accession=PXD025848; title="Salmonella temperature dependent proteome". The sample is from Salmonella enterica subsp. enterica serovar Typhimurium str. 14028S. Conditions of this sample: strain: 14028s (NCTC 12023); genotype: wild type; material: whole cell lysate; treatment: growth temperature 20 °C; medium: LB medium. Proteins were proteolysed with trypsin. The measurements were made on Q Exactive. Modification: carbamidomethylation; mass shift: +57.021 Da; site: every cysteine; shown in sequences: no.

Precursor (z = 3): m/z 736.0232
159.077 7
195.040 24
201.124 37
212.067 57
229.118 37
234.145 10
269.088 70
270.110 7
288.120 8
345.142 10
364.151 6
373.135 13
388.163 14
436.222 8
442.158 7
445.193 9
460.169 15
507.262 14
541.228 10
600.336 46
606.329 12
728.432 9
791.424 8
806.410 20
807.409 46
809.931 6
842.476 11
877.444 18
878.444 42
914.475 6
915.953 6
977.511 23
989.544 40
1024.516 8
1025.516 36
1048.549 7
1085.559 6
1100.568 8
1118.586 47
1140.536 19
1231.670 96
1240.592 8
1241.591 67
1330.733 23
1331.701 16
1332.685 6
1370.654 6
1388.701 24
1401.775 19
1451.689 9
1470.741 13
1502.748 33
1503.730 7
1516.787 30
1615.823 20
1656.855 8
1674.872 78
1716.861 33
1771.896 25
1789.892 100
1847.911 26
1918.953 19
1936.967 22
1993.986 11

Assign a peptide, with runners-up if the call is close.
GETAMTINGPWAWSNIDKSK
Match probability: 0.99

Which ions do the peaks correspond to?
y2 at 234.145; y7 at 791.424; y8 at 977.511; y9 at 1048.549; y12 at 1388.701; y13 at 1502.748; y14 at 1615.823; y15 at 1716.861; y16 at 1847.911; y17 at 1918.953; b3 at 288.120; y16-NH3 2+ at 915.953; b3-H2O at 270.110; b11-H2O at 1140.536; a2 at 159.077
Further peaks fit a co-eluting peptide: VETDFAAEVAAMSK, charge 2, m/z 734.85; its peaks: b2 at 229.118; y4 at 436.222; b4 at 445.193; y5 at 507.262; y6 at 606.329; y8 at 806.410; y9 at 877.444; y10 at 1024.516; y12 at 1240.592